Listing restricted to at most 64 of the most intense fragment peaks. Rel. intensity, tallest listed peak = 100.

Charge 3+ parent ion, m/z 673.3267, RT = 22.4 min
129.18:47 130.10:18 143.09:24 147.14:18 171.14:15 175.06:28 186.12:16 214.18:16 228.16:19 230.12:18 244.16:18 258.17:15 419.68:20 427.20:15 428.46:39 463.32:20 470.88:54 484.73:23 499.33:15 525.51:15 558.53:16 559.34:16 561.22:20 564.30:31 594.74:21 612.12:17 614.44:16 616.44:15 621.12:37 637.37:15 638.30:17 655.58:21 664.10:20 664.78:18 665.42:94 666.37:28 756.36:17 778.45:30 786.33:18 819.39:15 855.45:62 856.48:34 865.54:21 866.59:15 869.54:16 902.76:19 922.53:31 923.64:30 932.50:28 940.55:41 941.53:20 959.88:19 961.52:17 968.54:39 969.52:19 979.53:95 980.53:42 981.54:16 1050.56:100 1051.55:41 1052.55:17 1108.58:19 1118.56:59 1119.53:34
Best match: VNGRPNC[Carbamidomethyl]GIAGGSLTTC[Carbamidomethyl]QR (prob. 0.99)
Molecular formula: C79H136N30O28S2; Calculated monoisotopic mass: 2016.9582 Da; Precursor mass error: +0.0 ppm; Matched intensity: 53%; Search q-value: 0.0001; Protein match: Uncharacterized protein (A0A913YK56); Observed mass: 2016.958 Da
Marked peaks: 175.06 is y1 | 186.12 is a2 | 214.18 is b2 | 427.20 is b4 | 428.46 is b8++ | 463.32 is y3 | 484.73 is b9++ | 564.30 is y4 | 621.12 is b13++ | 638.30 is b6 | 665.42 is y5 | 666.37 is y5 M+1 | 778.45 is y6 | 855.45 is b8 | 856.48 is b8 M+1 | 865.54 is y7 | 866.59 is y7 M+1 | 922.53 is y8 | 959.88 is y18++ | 961.52 is y9-H2O | 968.54 is b9 | 969.52 is b9 M+1 | 979.53 is y9 | 980.53 is y9 M+1 | 1050.56 is y10 | 1051.55 is y10 M+1

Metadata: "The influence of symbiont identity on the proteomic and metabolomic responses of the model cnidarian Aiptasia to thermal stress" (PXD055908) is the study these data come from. Species: Exaiptasia diaphana. Recorded for this sample: material: host tissue fraction (symbionts removed). For digestion, trypsin was used. Fragmentation by HCD; spectra measured on Orbitrap Fusion Lumos. Expect fragment mass errors of up to 0.5 m/z.